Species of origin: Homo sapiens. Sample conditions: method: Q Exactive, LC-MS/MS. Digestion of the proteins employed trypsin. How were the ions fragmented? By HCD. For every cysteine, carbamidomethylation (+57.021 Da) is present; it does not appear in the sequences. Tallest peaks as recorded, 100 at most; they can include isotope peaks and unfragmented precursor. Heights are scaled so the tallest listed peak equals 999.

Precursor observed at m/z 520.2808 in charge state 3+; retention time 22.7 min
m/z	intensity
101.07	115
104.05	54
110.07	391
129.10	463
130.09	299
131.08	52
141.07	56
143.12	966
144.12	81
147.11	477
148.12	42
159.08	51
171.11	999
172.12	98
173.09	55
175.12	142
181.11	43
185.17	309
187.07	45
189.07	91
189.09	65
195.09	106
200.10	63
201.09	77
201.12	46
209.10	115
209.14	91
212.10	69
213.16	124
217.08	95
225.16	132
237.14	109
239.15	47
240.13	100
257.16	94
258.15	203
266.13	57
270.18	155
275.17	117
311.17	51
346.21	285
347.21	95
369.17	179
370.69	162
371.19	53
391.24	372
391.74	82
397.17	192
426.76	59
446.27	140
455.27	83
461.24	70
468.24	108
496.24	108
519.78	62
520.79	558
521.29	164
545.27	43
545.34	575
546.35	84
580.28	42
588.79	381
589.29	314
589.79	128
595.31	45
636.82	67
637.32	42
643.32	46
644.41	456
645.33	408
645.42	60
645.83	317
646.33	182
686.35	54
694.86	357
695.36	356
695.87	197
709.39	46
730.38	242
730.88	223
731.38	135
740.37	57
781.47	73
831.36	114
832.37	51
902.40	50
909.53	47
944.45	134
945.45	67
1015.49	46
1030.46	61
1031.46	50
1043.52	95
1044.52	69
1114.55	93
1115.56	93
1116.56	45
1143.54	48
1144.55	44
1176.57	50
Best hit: VAVLSQNRTEN[+0.9840]AQK
Certainty: 98%
Other contenders: none
Molecular formula: C64H111N21O24 | Calculated mass: 1557.8111 Da | Backbone bonds with an ion: 9 of 13 | Source protein: Acetyl-CoA acetyltransferase, cytosolic (ACAT2, Q9BWD1) | Position in protein: 181-194 | Organism: Homo sapiens | Order not shown by the fragments: Q6-E10
Explained peaks:
101.07  imm(Q)
129.10  y1-H2O
130.09  y1-NH3
143.12  a2
144.12  a2 13C
147.11  y1
148.12  y1 13C
159.08  internal N[+0.9840]A-CO
171.11  b2
172.12  b2 13C
185.17  internal VL-CO
187.07  internal N[+0.9840]A
200.10  internal AQ
201.12  internal LS
213.16  internal VL
257.16  y2-H2O
258.15  y2-NH3
270.18  b3
275.17  y2
346.21  y3
461.24  y4
545.27  y9++
580.28  y10-NH3++
588.79  y10++
589.29  y10++ 13C
589.79  y10++ 13C2
636.82  y11-NH3++
637.32  y11-NH3++ 13C
645.33  y11++
645.83  y11++ 13C
646.33  y11++ 13C2
686.35  y12-NH3++
694.86  y12++
695.36  y12++ 13C
695.87  y12++ 13C2
730.38  y13++
730.88  y13++ 13C
731.38  y13++ 13C2
944.45  y8-NH3
945.45  y8-NH3 13C
1176.57  y10